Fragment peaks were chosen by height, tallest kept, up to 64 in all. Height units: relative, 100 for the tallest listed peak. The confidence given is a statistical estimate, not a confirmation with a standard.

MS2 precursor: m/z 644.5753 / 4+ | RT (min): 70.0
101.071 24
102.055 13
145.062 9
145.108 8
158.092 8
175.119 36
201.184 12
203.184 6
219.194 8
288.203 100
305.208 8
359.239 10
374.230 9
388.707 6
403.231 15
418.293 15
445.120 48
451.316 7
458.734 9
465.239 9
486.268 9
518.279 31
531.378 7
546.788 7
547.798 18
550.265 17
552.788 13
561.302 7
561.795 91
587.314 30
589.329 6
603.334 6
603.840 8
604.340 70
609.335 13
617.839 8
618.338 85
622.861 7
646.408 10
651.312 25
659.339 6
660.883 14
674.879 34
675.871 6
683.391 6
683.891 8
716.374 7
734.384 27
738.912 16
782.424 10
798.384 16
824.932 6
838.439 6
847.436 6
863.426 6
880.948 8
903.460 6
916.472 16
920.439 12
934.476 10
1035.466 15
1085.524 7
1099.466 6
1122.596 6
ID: (itraq8)-C(cam)SVIRDSLLQDGEFTM(ox)DLR (very high)
Modified residues: an iTRAQ 8-plex tag on the N-terminus, carbamidomethylation on C1 and oxidation on M16
Calculated monoisotopic mass: 2574.2725 Da
Error: -0.1 ppm
Bond coverage: 13 of 18
Protein: Profilin-1 (Pfn1, P62963)
Measured neutral mass: 2574.272 Da
Order not shown by the fragments: S2-D6, D11-G12
What each peak is: 175.12 (y1), 288.20 (y2), 403.23 (y3), 550.27 (y4), 651.31 (y5), 798.38 (y6), 1099.47 (y9), 465.24 (b1), 518.28 (b6++), 1122.60 (b7), 561.80 (b7++), 618.34 (b8++), 674.88 (b9++), 738.91 (b10++), 824.93 (b12++), 158.09 (y1-NH3), 486.27 (y4-CH4SO), 587.31 (y5-CH4SO), 734.38 (y6-CH4SO), 863.43 (y7-CH4SO), 920.44 (y8-CH4SO), 1035.47 (y9-CH4SO), 552.79 (b7-H2O++), 609.34 (b8-H2O++), 880.95 (b13-NH3++), 101.07 (immonium Q), 102.06 (immonium E), 305.21 (whole tag)

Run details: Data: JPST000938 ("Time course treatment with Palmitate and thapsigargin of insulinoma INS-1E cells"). Source organism: Rattus rattus. Sample conditions: material: INS-1E insulinoma cells; strain: INS-1E. Proteolysis: trypsin. The spectra come from LTQ Orbitrap Velos, and fragmentation was by HCD.